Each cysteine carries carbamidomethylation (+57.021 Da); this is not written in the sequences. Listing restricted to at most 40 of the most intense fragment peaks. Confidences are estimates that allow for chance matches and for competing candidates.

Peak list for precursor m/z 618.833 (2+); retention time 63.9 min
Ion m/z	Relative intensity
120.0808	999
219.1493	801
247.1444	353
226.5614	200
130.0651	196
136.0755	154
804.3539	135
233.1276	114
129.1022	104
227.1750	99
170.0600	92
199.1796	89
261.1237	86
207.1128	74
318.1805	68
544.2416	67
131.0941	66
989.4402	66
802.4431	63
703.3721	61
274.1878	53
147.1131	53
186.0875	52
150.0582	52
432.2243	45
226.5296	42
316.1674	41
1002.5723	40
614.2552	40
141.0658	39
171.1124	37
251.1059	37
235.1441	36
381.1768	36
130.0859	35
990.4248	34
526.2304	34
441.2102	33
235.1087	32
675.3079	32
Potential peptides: {"AYSLVSLNDVR": "fairly high, 90%"}
Modifications: none | Calculated mass: 1235.6510 Da | Matched intensity: 10% | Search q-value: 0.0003 | Species: Fervidobacterium pennivorans | Precursor neutral mass: 1235.651 Da | Residues the ladder does not order: A1-Y2, S3-L4, S6-D9, V10-R11
Matched peaks:
| m/z | ion |
|---|---|
| 274.1878 | y2 |
| 703.3721 | y6 |
| 802.4431 | y7 |
| 1002.5723 | y9 |
| 235.1087 | b2 |
| 207.1128 | a2 |
| 136.0755 | immonium Y |

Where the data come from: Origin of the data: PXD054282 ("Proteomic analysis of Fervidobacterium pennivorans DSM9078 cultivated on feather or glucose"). Sample organism: Fervidobacterium pennivorans DSM 9078. Sample conditions: strain: DSM 9078; genome: CP003260. The protein sample was treated with trypsin for digestion. Tandem mass spectra were obtained on Orbitrap Exploris 480.